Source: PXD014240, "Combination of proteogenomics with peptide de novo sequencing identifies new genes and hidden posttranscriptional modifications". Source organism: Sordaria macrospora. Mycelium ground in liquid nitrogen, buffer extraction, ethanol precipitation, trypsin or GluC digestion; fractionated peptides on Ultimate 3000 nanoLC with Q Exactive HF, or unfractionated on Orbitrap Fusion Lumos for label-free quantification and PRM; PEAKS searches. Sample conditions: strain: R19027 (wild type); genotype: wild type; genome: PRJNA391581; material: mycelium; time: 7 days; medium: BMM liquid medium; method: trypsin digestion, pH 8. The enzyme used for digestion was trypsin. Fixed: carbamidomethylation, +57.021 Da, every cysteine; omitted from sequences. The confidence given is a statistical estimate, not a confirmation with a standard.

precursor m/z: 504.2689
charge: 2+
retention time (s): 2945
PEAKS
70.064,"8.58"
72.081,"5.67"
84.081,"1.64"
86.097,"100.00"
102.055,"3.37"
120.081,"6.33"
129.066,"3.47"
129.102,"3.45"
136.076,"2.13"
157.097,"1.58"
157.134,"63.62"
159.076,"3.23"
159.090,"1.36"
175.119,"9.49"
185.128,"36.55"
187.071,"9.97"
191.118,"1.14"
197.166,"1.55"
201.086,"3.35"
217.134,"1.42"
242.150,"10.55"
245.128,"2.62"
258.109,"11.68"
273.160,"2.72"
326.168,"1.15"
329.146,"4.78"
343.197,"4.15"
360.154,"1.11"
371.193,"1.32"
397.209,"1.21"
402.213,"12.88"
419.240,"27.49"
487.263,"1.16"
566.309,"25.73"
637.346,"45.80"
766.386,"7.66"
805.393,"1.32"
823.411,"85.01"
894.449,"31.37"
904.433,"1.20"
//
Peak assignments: 86.097: immonium L/I, 823.411: y7, 157.134: a2, 637.346: y5, 185.128: b2, 894.449: y8, 419.240: y3, 566.309: y4, 402.213: y3-NH3, 258.109: int. AGE, 242.150: b3, 187.071: int. GE, 175.119: y1, 70.064: immonium P, 766.386: y6, 120.081: immonium F, 329.146: int. AGEA, 343.197: a4, 129.066: int. AG, 102.055: immonium E, 201.086: int. EA, 159.076: int. GE-CO, 245.128: int. FP, 217.134: int. FP-CO, 805.393: y7-H2O, 371.193: b4
Peptide: LAGEAFPFR (99%)
Elemental formula: C48H70N12O12
Monoisotopic mass: 1006.5236 Da
Backbone bonds with an ion: 7 of 8
Protein: Zinc finger ZPR1-type domain-containing protein (SMACR_06257, A0A8S8ZHM8)
Organism: Sordaria macrospora
Observed mass: 1006.523 Da
Specificity: one end was not made by the enzyme